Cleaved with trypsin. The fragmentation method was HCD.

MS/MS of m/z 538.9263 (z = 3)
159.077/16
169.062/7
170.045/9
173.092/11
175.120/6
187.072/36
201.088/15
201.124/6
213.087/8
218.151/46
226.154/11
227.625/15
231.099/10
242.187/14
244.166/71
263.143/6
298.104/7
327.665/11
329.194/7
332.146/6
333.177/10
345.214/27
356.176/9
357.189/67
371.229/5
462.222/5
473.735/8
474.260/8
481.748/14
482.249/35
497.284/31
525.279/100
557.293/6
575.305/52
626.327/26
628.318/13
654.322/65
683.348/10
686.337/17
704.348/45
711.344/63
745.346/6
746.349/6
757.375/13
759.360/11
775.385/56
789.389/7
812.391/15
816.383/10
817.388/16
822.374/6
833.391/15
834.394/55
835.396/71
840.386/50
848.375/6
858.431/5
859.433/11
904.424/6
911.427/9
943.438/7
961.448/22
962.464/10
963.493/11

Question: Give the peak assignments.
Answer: int(EG-CO) = 159.077 | int(EG-H2O) = 169.062 | int(EA-CO) = 173.092 | int(EG) = 187.072 | int(EA) = 201.088 | int(ET-H2O) = 213.087 | y2-H2O = 226.154 | b4++ = 227.625 | int(ET) = 231.099 | y2 = 244.166 | b5++ = 263.143 | b6++ = 327.665 | a3 = 329.194 | int(TET) = 332.146 | y3 = 345.214 | b7++ = 356.176 | b3 = 357.189 | y4 = 474.260 | a5 = 497.284 | b5 = 525.279 | y5-H2O = 557.293 | y5 = 575.305 | a6 = 626.327 | b6 = 654.322 | a7 = 683.348 | y6-H2O = 686.337 | y6 = 704.348 | b7 = 711.344 | y7-H2O = 757.375 | y7 = 775.385 | a8 = 812.391 | b8-H2O = 822.374 | b8 = 840.386 | y8 = 904.424 | b9 = 911.427 | y9-H2O = 943.438 | y9 = 961.448

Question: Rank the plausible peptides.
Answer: {"REAPAEGEAETETPK": "very high"}
Probable second peptide in the scan: LKEELEDAK/2 at m/z 537.79, with y2 = 218.151 | b2 = 242.187 | y3 = 333.177 | b3 = 371.229 | y4 = 462.222 | y7 = 833.391